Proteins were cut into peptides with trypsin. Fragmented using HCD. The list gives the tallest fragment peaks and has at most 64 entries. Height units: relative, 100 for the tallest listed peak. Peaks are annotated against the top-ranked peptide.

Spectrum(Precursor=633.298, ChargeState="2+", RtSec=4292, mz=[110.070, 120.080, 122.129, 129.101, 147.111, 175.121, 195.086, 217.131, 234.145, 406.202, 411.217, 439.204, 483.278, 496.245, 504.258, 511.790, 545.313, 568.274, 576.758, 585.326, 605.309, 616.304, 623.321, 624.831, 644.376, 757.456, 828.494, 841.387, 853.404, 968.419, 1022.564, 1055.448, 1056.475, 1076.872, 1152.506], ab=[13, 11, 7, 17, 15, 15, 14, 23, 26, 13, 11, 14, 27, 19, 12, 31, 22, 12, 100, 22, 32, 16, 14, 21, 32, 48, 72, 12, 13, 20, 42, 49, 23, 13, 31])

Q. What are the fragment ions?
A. 120.080 -> F immonium | 129.101 -> y1-H2O+ | 147.111 -> y1+ | 234.145 -> y2+ | 496.245 -> y4+ | 576.758 -> y10++ | 853.404 -> y7+ | 968.419 -> y8+ | 1055.448 -> y9+ | 1152.506 -> y10+

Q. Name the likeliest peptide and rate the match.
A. IPSDEEVFDSK
Probability correct: 99%
Lower-ranked matches: n/a

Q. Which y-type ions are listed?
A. y1, y2, y4, y7, y8, y9 and y10.

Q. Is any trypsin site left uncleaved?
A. It has none.

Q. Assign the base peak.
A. The peak at m/z 576.758 belongs to y10++, i.e. the last 10 residues (PSDEEVFDSK), charge 2+.

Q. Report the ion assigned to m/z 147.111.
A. You are looking at y1+ at m/z 147.111, which corresponds to the last residue (K), charge 1+.